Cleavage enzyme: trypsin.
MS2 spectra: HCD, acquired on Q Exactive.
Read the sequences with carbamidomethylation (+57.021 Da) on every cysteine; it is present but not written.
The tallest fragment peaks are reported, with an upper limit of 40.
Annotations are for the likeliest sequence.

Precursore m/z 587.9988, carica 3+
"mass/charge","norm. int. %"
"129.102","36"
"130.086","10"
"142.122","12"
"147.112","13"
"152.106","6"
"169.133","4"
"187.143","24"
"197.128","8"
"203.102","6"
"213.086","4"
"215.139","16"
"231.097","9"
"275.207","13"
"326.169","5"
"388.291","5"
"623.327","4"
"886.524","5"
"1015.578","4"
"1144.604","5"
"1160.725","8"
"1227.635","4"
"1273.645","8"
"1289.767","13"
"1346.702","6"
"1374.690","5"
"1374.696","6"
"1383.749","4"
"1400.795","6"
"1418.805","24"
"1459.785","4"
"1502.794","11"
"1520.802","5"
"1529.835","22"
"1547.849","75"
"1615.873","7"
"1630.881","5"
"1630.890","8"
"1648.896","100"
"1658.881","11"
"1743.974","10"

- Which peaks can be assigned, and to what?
  147.112 = y1; 275.207 = y2; 388.291 = y3; 1160.725 = y9; 1289.767 = y10; 1418.805 = y11; 1547.849 = y12; 1648.896 = y13; 215.139 = b2; 1227.635 = b10; 1374.696 = b11; 1615.873 = b13; 129.102 = y1-H2O; 130.086 = y1-NH3; 1400.795 = y11-H2O; 1529.835 = y12-H2O; 1630.890 = y13-H2O; 197.128 = b2-H2O; 326.169 = b3-H2O; 187.143 = a2; 1346.702 = a11; 203.102 = int(TE-CO); 213.086 = int(TE-H2O); 231.097 = int(TE)

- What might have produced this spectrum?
  LTEEEKNRLNFLKK
Match confidence: confident, 99%
Alternatives: none found

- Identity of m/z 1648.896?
  For m/z 1648.896, the assignment is y13: the last 13 residues (TEEEKNRLNFLKK), charge 1+.

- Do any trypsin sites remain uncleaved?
  3, C-terminal to K6, R8 and K13.